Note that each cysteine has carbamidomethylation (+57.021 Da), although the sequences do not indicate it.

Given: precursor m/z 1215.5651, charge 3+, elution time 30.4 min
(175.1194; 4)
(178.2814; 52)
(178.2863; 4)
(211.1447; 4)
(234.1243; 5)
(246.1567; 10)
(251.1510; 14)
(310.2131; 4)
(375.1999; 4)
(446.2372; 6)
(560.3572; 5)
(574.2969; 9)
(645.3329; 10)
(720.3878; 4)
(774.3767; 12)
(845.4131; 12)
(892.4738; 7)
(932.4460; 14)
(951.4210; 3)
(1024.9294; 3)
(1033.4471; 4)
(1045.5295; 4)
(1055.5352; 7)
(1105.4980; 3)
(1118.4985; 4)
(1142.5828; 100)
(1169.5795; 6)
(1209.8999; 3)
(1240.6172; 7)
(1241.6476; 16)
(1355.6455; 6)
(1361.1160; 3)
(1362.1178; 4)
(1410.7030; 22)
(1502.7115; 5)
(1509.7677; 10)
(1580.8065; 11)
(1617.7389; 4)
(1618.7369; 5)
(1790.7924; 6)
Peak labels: y1 +R at 175.1194, y2 +A at 246.1567, y3 +E at 375.1999, y4 +A at 446.2372, y5 +Q at 574.2969, y6 +A at 645.3329, y7 +E at 774.3767, y13 at 1410.7030, y14 +V at 1509.7677, y15 +A at 1580.8065, b2 +LH at 251.1510, b5 +PLV at 560.3572, b6 +C at 720.3878, b8 +TA at 892.4738, b9 +Y at 1055.5352, b10 +N at 1169.5795, b11 +A at 1240.6172, b12 +D at 1355.6455, b13 +F at 1502.7115, b14 +D at 1617.7389, p-NH3 3+ at 1209.8999, internal PL at 211.1447, internal PLV at 310.2131, b14 iso1 at 1618.7369
Potential peptides: {"LHPLVCTAYNADFDGDQM[Oxidation]AVH[Oxidation]VPLSSEAQAEAR": "weak", "LHPLVCTAYNADFDGDQM[Oxidation]AVHVP[Oxidation]LSSEAQAEAR": "very weak"}

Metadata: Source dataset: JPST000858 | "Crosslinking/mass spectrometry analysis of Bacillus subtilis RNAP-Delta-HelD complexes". Crosslinking mass spectrometry was used to probe how binding of the delta subunit and HelD reshapes Bacillus subtilis RNA polymerase. RNAP purified from a helD/rpoE deletion strain was assembled alone, with delta, with HelD, or with both. Each complex was crosslinked with sulfo-SDA and analysed unfractionated and as size-exclusion fractions enriched for crosslinked peptides. The sample: organism: Bacillus subtilis; material: purified RNA polymerase complex; genotype: RNAP from helD and rpoE (delta) deletion strain; treatment: delta added; extract: SEC-enriched crosslinked peptides; fraction: SEC fraction 5. Digested with trypsin. Spectrometer: Orbitrap Fusion Lumos.